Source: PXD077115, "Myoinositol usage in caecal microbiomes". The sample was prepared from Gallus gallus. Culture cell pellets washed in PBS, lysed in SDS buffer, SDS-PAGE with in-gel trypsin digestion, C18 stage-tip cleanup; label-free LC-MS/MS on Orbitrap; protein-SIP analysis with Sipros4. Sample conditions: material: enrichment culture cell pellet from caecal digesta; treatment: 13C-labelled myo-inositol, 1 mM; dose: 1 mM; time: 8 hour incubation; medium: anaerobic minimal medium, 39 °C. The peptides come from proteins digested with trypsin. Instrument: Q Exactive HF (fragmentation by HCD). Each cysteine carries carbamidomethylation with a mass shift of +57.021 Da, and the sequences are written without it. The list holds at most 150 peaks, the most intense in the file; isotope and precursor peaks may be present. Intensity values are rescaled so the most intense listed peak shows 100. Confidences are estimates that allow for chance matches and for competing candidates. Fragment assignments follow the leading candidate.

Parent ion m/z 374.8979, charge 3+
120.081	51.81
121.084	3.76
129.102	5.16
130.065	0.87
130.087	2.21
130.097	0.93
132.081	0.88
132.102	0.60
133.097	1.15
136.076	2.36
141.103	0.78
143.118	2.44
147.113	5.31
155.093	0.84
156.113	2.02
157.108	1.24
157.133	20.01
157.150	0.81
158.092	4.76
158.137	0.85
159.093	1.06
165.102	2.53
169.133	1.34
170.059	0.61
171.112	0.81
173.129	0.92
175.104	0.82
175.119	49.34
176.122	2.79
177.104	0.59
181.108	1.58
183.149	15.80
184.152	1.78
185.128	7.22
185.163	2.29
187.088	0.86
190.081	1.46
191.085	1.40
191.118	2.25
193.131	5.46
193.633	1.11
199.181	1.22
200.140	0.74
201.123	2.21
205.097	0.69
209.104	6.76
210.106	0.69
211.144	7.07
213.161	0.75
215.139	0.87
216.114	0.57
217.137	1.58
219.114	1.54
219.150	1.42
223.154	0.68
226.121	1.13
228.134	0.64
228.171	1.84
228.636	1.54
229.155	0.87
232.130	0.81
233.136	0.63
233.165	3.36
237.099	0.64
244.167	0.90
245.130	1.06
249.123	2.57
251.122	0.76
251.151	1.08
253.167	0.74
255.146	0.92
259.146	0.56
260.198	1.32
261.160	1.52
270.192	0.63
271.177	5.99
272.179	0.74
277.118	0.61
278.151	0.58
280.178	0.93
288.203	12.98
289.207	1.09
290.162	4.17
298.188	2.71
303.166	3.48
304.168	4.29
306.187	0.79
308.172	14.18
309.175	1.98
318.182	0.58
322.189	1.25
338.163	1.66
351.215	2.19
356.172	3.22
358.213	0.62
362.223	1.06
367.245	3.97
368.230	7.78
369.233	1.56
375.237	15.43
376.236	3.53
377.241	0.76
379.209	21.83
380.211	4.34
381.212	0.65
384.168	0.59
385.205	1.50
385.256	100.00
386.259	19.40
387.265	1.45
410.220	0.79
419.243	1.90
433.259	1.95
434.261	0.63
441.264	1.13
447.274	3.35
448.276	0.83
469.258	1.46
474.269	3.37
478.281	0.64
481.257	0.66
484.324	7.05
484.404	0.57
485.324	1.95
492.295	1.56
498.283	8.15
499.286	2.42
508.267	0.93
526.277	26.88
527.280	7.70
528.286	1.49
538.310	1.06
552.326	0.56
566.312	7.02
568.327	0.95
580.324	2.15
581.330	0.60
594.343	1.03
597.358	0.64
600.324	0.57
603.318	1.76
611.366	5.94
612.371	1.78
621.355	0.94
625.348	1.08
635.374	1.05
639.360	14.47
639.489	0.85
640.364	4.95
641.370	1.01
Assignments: 120.08 -> immonium F, 121.08 -> immonium F M+1, 143.12 -> a2, 157.11 -> y1-H2O, 158.09 -> y1-NH3, 171.11 -> b2, 175.12 -> y1, 176.12 -> y1 M+1, 181.11 -> int. HA-CO, 183.15 -> int. PI-CO, 184.15 -> int. PI-CO M+1, 185.16 -> int. IV-CO, 191.12 -> int. AF-CO, 193.13 -> y3++, 193.63 -> y3++ M+1, 209.10 -> int. HA, 210.11 -> int. HA M+1, 211.14 -> int. PI, 213.16 -> int. IV, 219.11 -> int. AF, 223.15 -> int. LH-CO, 233.17 -> int. FI-CO, 251.15 -> int. LH, 261.16 -> int. FI, 270.19 -> y2-H2O, 271.18 -> y2-NH3, 272.18 -> y2-NH3 M+1, 280.18 -> a3, 288.20 -> y2, 289.21 -> y2 M+1, 290.16 -> b3-H2O, 308.17 -> b3, 309.18 -> b3 M+1, 322.19 -> int. LHA, 351.22 -> a4, 356.17 -> int. HAF, 367.25 -> y3-H2O, 368.23 -> y3-NH3, 369.23 -> y3-NH3 M+1, 379.21 -> b4, 380.21 -> b4 M+1, 381.21 -> b4 M+2, 385.26 -> y3, 386.26 -> y3 M+1, 387.27 -> y3 M+2, 469.26 -> int. LHAF, 484.32 -> y4, 485.32 -> y4 M+1, 498.28 -> a5, 499.29 -> a5 M+1, 508.27 -> b5-H2O, 526.28 -> b5, 527.28 -> b5 M+1, 528.29 -> b5 M+2, 611.37 -> a6, 612.37 -> a6 M+1, 621.36 -> b6-H2O, 639.36 -> b6, 640.36 -> b6 M+1, 641.37 -> b6 M+2
Ranked matches:
#1 GLHAFIVPIR (prob. 0.99)
Modified residues: none | Molecular formula: C54H87N15O11 | Neutral mass: 1121.672 Da | Order not fixed by the main ion series: G1-L2